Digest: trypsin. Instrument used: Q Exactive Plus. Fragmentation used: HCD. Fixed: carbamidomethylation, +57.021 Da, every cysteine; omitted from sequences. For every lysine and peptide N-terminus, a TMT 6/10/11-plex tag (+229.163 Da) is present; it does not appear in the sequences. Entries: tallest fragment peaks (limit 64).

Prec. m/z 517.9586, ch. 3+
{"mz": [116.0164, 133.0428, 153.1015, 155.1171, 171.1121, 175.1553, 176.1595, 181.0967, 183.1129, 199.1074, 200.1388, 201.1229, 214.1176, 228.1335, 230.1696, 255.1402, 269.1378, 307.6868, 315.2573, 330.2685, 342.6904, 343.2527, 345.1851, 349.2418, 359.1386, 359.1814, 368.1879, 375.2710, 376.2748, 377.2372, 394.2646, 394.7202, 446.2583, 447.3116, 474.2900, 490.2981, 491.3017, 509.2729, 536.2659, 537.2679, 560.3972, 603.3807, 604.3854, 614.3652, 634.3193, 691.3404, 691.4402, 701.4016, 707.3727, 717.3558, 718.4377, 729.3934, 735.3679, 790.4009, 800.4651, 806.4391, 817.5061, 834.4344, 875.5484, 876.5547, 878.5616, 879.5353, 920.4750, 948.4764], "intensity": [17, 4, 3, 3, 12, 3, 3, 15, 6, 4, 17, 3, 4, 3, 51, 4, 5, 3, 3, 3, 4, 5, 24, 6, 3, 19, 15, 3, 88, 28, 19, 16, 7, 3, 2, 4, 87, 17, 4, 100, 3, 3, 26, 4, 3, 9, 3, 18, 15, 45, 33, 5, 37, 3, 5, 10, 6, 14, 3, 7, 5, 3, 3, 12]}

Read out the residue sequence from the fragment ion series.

Neutral precursor mass: 1550.854 Da, from m/z 517.9586 at charge 3+.

For the y series, read from the C-terminus and start from water plus a proton (19.018):
y1 376.2748: +357.2570 = K(+229.16)
y2 491.3017: +115.0269 = D
y3 604.3854: +113.0837 = L/I
Delta (MH+ - last y): 947.48 = a gap that this step does not resolve

Start at 1.007 (a proton) and follow the b series from the N-terminus:
b1 377.2372: +376.2299 = F with the terminal +229.16
b2 537.2679: +160.0307 = C(+57.02)
b3 634.3193: +97.0514 = P
b4 735.3679: +101.0486 = T
b5 834.4344: +99.0665 = V
b6 948.4764: +114.0420 = N
MH+ - H2O - last b ion: 585.37 = a gap that this step does not resolve

Match: FCPTVNLDK, calculated mass 1550.853 Da. Note that the steps do not separate L from I.

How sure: 99%
Ions assigned:
  537.2679 b2
  376.2748 y1
  491.3017 y2
  230.1696 whole tag
  717.3558 b4-H2O
  735.3679 b4
  377.2372 b1
  604.3854 y3
  701.4016 y4-NH3
  509.2729 a2
  200.1388 internal NL-CO
  707.3727 a4
  181.0967 internal PT-H2O
  834.4344 b5
  171.1121 internal PT-CO
  948.4764 b6
  806.4391 a5
  349.2418 a1
  183.1129 internal TV-H2O
  800.4651 y5-NH3
  133.0428 immonium C(cam)
  199.1074 internal PT
  214.1176 internal VN
  228.1335 internal NL
  634.3193 b3
  359.1386 internal CPT
  201.1229 internal TV